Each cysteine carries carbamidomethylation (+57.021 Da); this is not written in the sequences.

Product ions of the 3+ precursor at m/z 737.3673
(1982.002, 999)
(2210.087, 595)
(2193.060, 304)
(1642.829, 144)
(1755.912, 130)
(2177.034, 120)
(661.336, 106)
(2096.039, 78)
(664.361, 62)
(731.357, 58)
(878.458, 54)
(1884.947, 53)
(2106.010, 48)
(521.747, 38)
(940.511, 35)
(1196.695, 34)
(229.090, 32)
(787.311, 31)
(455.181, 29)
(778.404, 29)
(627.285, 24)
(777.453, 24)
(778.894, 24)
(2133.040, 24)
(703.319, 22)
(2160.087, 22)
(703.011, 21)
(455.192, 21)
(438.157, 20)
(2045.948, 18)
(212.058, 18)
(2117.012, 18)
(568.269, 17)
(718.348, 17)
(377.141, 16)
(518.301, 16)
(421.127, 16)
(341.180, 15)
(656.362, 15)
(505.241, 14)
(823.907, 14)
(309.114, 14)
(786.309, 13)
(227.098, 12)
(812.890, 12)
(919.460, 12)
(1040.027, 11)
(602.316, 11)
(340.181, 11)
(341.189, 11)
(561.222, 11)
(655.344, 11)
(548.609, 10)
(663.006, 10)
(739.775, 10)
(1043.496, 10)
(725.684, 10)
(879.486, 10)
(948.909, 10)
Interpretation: NNPEISDEDKKYIFEQLK
Certainty: 0.99
Close rivals: none in contention
PTMs: none
Matched intensity: 72%
Cleavages seen: 11 of 17
Explained peaks: b2 = 229.090 | b3-NH3 = 309.114 | b4-NH3 = 438.157 | b4 = 455.192 | b5 = 568.269 | b11-NH3^2 = 627.285 | y10^2 = 656.362 | y16^3 = 661.336 | y5 = 664.361 | parent-H2O^3 = 731.357 | y6 = 777.453 | y12^2 = 778.404 | y14^2 = 878.458 | y7 = 940.511 | y17-NH3^2 = 1040.027 | y9 = 1196.695 | y13 = 1642.829 | y14 = 1755.912 | y15 = 1884.947 | y16 = 1982.002 | b17-H2O = 2045.948 | y17 = 2096.039 | parent = 2210.087

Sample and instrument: Cleavage enzyme: trypsin.